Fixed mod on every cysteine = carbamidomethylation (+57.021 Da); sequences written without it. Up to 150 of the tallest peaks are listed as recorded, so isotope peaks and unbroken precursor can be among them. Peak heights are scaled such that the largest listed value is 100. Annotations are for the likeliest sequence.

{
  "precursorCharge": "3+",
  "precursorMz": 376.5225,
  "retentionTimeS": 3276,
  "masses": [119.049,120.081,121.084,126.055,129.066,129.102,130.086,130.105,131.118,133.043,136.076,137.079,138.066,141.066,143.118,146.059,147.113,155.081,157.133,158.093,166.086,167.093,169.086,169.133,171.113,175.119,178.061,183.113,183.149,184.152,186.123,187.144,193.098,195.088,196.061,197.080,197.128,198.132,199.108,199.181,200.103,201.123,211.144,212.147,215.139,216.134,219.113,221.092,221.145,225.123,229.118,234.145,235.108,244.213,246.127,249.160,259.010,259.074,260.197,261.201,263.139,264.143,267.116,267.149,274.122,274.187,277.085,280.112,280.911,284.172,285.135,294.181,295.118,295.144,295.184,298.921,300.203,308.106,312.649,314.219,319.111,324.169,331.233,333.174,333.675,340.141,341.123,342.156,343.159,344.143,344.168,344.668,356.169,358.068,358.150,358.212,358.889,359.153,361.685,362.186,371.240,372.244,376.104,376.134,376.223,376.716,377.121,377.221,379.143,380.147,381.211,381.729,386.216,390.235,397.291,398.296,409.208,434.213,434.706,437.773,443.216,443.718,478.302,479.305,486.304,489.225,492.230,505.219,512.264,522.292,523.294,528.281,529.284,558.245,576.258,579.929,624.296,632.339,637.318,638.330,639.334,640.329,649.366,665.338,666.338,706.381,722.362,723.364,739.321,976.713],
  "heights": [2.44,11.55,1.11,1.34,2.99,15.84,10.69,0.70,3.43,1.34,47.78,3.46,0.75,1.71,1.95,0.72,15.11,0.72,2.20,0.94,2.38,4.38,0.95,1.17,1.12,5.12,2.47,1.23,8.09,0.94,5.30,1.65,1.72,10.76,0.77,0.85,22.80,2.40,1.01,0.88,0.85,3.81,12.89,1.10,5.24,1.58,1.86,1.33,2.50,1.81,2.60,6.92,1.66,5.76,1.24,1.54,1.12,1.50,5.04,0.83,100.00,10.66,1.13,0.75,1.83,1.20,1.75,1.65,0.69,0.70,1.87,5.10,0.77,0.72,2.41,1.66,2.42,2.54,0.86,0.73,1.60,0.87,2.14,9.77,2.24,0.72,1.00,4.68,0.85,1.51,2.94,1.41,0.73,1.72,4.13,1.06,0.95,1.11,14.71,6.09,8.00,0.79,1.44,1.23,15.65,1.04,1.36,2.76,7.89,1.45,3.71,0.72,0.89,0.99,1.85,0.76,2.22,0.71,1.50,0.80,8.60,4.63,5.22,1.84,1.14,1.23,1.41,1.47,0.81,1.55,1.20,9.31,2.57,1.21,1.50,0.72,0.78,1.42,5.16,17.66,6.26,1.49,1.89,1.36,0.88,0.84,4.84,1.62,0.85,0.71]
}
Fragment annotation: 147.113 is y1, 234.145 is y2, 381.211 is y3, 528.281 is y4, 665.338 is y5, 333.174 is y5 2+, 722.362 is y6, 361.685 is y6 2+, 443.216 is y7 2+, 129.102 is y1-H2O, 130.086 is y1-NH3, 216.134 is y2-H2O, 324.169 is y5-H2O 2+, 434.213 is y7-H2O 2+, 434.706 is y7-NH3 2+, 225.123 is b2-H2O, 215.139 is a2, 342.156 is int. GHF, 358.150 is int. YGH, 489.225 is int. GHFF, 505.219 is int. YGHF, 120.081 is immonium F, 136.076 is immonium Y, 121.084 is immonium F M+1, 130.105 is y1-H2O M+1, 137.079 is immonium Y M+1, 333.675 is y5 2+ M+1, 343.159 is int. GHF M+1, 359.153 is int. YGH M+1, 362.186 is y6 2+ M+1, 443.718 is y7 2+ M+1, 529.284 is y4 M+1, 666.338 is y5 M+1, 723.364 is y6 M+1
First choice: ELYGHFFSK
Match confidence: 0.99
Formula: C55H74N12O14
Precursor error: +0.8 ppm
Intensity explained: 34%
Cleavages seen: 7 of 8
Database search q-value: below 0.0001
Neutral mass: 1126.546 Da
Residues the ladder does not order: E1-L2

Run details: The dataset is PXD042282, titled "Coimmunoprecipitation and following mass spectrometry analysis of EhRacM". Species of origin: Entamoeba histolytica HM-1:IMSS. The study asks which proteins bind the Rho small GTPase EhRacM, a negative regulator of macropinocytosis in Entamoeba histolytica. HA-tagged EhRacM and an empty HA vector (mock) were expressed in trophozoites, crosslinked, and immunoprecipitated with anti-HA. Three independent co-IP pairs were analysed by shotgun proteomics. DSP crosslinking, anti-HA agarose immunoprecipitation, HA-peptide elution; SP3 cleanup, reduction/alkylation, on-bead trypsin digestion; nanoLC C18 reverse-phase, Orbitrap Fusion Lumos DDA with HCD; Mascot/Scaffold search. Recorded for this sample: strain: HM-1:IMSS; material: trophozoites; genotype: HA-EhRacM overexpression; treatment: DSP crosslinking; medium: BIS medium; extract: anti-HA co-immunoprecipitation eluate. The digesting enzyme was trypsin. Spectra were acquired on Orbitrap Fusion Lumos.